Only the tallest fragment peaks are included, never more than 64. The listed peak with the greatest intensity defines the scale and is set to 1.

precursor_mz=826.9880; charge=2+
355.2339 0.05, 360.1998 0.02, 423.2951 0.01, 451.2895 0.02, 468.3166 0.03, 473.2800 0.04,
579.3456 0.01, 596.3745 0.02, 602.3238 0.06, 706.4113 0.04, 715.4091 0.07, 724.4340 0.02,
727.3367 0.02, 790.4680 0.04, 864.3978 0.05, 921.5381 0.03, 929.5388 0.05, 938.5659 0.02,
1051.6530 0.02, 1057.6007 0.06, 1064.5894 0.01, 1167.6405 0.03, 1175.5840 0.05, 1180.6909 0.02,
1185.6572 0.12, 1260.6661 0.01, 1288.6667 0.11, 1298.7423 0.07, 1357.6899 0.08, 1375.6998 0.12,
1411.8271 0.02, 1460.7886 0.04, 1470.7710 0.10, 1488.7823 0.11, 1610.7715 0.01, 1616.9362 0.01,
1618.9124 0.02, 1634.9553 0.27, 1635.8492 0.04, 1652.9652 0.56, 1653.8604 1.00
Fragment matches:
mz,ion
360.20,y3 +QGR
473.28,y4 +L
602.32,y5 +E
715.41,y6 +L
929.54,y7 +K[hydroxyisobutyryl]
1057.60,y8 +Q
1185.66,y9 +Q
1298.74,y10 +I
1411.83,y11 +L
706.41,y11^2
355.23,b3 +QLL
468.32,b4 +I
596.37,b5 +Q
724.43,b6 +Q
938.57,b7 +K[hydroxyisobutyryl]
1051.65,b8 +L
1180.69,b9 +E
1167.64,y9-H2O
451.29,b4-NH3
579.35,b5-NH3
921.54,b7-NH3
1652.97,prec
Suggested sequence: QLLIQQK[hydroxyisobutyryl]LELQGR
Confidence: 90%
Calculated mass: 1651.9621 Da
Precursor mass error: -0.4 ppm
Explained intensity: 40%
Bonds covered: 9 of 12
Organism: Mus musculus
Precursor neutral mass: 1651.961 Da
Order taken from the database: Q1-L2, Q11-R13

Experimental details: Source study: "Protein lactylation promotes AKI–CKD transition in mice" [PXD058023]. This one is from Mus musculus. Protein cleavage by trypsin. Mass spectrometer used: timsTOF Pro. Note that fragments of known charge are reported as if singly charged.